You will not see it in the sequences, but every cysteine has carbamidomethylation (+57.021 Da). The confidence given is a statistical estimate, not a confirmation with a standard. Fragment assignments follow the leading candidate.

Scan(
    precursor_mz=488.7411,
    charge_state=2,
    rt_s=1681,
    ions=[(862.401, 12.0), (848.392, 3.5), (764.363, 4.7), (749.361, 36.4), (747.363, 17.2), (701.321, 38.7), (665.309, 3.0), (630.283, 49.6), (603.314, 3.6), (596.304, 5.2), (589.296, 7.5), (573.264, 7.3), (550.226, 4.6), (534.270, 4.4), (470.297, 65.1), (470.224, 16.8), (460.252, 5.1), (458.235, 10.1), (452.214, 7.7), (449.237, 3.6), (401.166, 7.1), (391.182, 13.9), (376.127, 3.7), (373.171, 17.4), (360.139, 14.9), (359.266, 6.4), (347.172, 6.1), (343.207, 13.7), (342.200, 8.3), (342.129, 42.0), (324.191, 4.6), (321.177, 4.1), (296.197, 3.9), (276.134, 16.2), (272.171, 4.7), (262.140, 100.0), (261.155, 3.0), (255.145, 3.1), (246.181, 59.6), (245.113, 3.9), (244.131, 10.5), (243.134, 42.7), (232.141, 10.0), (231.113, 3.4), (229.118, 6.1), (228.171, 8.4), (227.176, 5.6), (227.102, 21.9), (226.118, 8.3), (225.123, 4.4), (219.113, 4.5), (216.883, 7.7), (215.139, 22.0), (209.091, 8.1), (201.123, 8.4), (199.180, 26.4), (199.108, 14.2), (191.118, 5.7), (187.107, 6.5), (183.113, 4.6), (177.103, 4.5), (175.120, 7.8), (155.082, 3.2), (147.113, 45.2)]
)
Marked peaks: 147.113 [y1 +K], 321.177 [y3 +SS], 449.237 [y4 +Q], 225.123 [y4^2], 596.304 [y5 +F], 227.102 [b2 +EP], 209.091 [b2-H2O], 199.108 [a2]
Candidate: EPGPFQSSK (confidence 90%)
PTMs: none
Elemental formula: C43H65N11O15
Calculated monoisotopic mass: 975.4662 Da
Error: +1.5 ppm
Explained intensity: 11%
Backbone bonds with an ion: 5 of 8
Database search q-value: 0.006
Source protein: Vacuolar protein-sorting-associated protein 36 (VPS36, A5PK00)
Protein positions: 94-102
Protein's organism: Bos taurus

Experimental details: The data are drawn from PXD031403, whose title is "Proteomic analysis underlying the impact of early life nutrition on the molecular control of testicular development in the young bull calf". Sample origin: Bos taurus. Sample details: material: testes parenchyma. Proteolytic enzyme: trypsin. The instrument was Q Exactive, and the fragmentation method was HCD.